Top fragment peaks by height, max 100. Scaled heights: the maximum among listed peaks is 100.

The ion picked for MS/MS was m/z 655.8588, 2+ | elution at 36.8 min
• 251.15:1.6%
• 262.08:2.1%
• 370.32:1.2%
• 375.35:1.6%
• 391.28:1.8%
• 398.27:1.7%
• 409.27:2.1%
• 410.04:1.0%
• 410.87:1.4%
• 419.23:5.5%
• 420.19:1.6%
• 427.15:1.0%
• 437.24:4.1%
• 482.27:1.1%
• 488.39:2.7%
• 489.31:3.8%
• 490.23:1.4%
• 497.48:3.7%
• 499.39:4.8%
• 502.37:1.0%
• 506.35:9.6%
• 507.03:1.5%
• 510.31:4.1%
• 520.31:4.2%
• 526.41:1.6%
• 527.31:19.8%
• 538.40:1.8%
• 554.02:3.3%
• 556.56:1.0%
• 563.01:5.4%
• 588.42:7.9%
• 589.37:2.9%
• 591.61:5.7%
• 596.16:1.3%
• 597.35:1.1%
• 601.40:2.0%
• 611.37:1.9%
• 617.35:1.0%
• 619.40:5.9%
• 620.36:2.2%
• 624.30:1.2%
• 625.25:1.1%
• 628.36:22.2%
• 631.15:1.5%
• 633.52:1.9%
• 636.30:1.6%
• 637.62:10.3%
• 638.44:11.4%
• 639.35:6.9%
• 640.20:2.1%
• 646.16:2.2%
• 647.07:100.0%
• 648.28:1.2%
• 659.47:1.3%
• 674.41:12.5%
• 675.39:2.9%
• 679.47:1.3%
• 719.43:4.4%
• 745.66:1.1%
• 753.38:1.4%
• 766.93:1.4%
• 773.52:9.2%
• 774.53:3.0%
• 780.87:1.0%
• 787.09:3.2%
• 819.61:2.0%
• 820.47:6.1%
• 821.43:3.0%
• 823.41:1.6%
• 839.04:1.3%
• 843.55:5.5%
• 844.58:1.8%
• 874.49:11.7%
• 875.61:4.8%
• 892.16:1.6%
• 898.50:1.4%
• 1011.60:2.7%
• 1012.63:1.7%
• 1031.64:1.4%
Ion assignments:
mz,ion
262.08,y2
409.27,a4
419.23,b4-H2O
420.19,b4-H2O M+1
437.24,b4
488.39,y4
506.35,y9++
510.31,a5
520.31,b5-H2O
563.01,y10++
619.40,b6-H2O
620.36,b6-H2O M+1
647.07,precursor-H2O++
674.41,y6
675.39,y6 M+1
773.52,y7
774.53,y7 M+1
874.49,y8
875.61,y8 M+1
1011.60,y9
1012.63,y9 M+1
Likeliest peptide: EGIHTVGELISR - 99%
Modifications: none
Molecular formula: C56H95N17O19
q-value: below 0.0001
Order taken from the database: E1-G2, G7-E8, S11-R12

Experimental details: The biological source of the sample is Cutibacterium granulosum DSM 20700. Protein cleavage by trypsin. MS2 spectra: CID, acquired on Orbitrap Fusion Lumos. The fragment scans are low resolution (about ±0.5 m/z).